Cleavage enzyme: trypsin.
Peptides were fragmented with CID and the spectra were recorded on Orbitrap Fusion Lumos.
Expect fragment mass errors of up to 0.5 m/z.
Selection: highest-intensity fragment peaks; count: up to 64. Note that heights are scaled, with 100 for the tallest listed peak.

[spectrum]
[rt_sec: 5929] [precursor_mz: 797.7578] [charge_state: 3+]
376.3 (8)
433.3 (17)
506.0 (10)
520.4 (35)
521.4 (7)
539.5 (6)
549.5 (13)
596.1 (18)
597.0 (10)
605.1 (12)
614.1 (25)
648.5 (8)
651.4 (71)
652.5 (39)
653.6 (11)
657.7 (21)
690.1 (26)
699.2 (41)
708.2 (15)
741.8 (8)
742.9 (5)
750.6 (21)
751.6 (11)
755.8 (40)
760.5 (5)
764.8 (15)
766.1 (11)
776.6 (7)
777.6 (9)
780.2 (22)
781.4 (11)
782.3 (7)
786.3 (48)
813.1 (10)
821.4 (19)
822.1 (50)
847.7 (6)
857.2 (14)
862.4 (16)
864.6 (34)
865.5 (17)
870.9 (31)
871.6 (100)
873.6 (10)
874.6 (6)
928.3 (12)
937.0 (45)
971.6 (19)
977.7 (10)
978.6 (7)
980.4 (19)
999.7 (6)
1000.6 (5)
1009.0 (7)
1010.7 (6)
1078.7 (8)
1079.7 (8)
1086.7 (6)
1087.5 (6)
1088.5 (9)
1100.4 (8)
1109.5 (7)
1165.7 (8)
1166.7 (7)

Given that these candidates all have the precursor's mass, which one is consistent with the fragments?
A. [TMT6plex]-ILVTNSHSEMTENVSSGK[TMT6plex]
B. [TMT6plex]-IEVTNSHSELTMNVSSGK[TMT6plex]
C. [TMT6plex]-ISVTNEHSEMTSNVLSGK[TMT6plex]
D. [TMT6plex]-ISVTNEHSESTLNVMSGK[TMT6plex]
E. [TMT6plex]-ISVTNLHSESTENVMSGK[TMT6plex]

D, peptide [TMT6plex]-ISVTNEHSESTLNVMSGK[TMT6plex].

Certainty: high, 99%
Labelled peaks: 651.4: y4 | 937.0: b15++ | 652.5: y4 13C | 520.4: y3 | 864.6: y6 | 870.9: b14++ | 614.1: b9++ | 750.6: y5 | 657.7: b10++ | 980.4: b16++ | 821.4: b13++ | 433.3: y2 | 865.5: y6 13C | 708.2: b11++ | 764.8: b12++ | 549.5: b8++ | 605.1: b9-H2O++ | 751.6: y5 13C | 977.7: y7 | 873.6: b6 | 506.0: b7++ | 1078.7: y8 | 376.3: y1 | 1165.7: y9 | 521.4: y3 13C | 1166.7: y9 13C | 978.6: y7 13C | 999.7: b17-H2O++ | 1010.7: b7 | 874.6: b6 13C